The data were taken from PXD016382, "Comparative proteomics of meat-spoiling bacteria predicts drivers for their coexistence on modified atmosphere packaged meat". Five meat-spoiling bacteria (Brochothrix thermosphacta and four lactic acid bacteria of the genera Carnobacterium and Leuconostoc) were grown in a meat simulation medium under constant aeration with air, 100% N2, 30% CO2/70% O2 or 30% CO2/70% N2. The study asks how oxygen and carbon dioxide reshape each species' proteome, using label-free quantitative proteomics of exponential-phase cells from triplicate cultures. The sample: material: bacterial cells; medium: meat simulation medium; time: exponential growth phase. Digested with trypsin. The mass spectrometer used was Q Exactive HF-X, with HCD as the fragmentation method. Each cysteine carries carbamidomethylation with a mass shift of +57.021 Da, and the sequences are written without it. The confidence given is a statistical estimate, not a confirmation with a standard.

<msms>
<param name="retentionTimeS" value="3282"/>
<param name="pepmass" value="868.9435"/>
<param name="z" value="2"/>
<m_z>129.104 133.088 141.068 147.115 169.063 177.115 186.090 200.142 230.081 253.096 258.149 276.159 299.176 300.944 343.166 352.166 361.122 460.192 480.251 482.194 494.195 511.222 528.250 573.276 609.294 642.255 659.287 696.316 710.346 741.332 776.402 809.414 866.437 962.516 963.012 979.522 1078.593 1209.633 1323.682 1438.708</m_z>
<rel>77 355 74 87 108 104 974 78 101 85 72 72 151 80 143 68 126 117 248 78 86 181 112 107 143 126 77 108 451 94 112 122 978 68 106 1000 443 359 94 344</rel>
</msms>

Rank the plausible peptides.
ANLN[Deamidated]NMVIGVTEGFEK, probability 95%

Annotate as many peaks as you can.
147.115: y1 +K
276.159: y2 +E
480.251: y4 +GF
609.294: y5 +E
710.346: y6 +T
809.414: y7 +V
866.437: y8 +G
979.522: y9 +I
1078.593: y10 +V
1209.633: y11 +M
1323.682: y12 +N
1438.708: y13 +N[Deamidated]
776.402: y14(2+) +L
186.090: b2 +AN
299.176: b3 +L
528.250: b5 +N[Deamidated]N
659.287: b6 +M
129.104: y1-18
258.149: y2-18
169.063: b2-17
511.222: b5-17
741.332: b7-17
230.081: int. N[Deamidated]N
343.166: int. NLN[Deamidated]
361.122: int. N[Deamidated]NM
460.192: int. N[Deamidated]NMV

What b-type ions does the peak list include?
b2, b3, b5 and b6.